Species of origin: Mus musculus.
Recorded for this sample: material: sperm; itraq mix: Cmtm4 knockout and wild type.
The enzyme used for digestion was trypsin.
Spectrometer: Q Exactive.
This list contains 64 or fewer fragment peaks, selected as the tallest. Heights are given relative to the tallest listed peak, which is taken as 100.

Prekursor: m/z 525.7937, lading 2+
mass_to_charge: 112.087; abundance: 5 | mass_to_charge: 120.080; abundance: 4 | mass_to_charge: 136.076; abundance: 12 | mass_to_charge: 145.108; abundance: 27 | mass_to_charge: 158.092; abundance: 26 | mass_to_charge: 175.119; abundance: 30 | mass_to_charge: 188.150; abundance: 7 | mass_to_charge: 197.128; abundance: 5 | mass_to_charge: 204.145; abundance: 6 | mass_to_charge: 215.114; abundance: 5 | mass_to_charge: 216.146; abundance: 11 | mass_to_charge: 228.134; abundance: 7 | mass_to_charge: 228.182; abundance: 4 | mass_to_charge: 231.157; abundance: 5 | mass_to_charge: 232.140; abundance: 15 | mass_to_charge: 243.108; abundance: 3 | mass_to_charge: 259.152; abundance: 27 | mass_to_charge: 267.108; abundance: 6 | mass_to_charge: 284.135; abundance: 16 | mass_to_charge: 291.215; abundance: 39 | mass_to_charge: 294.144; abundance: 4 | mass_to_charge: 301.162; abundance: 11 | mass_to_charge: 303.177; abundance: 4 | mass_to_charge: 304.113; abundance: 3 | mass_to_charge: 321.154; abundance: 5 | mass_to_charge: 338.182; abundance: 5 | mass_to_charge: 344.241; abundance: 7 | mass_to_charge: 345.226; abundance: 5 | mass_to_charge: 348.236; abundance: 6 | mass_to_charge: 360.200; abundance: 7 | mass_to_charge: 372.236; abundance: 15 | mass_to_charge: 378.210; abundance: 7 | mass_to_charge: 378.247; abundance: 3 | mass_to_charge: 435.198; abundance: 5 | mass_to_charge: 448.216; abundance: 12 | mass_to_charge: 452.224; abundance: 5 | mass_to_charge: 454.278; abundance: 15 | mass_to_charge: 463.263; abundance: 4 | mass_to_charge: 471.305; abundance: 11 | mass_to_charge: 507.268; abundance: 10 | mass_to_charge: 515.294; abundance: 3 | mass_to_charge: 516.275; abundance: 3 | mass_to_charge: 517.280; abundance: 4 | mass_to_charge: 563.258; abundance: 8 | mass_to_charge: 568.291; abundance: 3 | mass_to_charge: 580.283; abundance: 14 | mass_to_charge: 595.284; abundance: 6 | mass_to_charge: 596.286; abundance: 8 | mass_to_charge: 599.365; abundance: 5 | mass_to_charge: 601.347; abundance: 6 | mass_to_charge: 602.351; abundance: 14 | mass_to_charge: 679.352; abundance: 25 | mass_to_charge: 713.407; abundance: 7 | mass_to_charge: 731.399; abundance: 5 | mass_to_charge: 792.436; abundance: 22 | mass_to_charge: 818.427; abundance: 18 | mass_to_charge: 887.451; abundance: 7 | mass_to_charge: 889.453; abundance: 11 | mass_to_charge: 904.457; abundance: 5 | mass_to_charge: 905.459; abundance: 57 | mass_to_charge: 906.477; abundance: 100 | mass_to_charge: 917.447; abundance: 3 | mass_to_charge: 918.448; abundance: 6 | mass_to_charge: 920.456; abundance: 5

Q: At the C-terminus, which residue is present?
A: Arginine, R.

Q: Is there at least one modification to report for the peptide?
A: Yes, this peptide carries an iTRAQ 4-plex tag on the N-terminus.

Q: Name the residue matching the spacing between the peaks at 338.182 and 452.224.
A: The two peaks differ by 114.042; this matches asparagine (N), residue mass 114.043.

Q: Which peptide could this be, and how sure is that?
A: [+144.1021]-NIVQNYR, high, 99%

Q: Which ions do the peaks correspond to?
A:
175.12: y1
259.15: b1
145.11: cleaved tag
158.09: y1-17
679.35: y5
792.44: y6
372.24: b2
454.28: b3-17
580.28: y4
136.08: Imm-Y
471.31: b3
563.26: y4-17
713.41: b5
344.24: a2
452.22: y3
599.37: b4
321.15: y2-17
435.20: y3-17
231.16: a1
112.09: Imm-R-17
338.18: y2
517.28: precursor-17^2

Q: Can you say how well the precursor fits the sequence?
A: The expected m/z is 525.7943, making the error -1.1 ppm.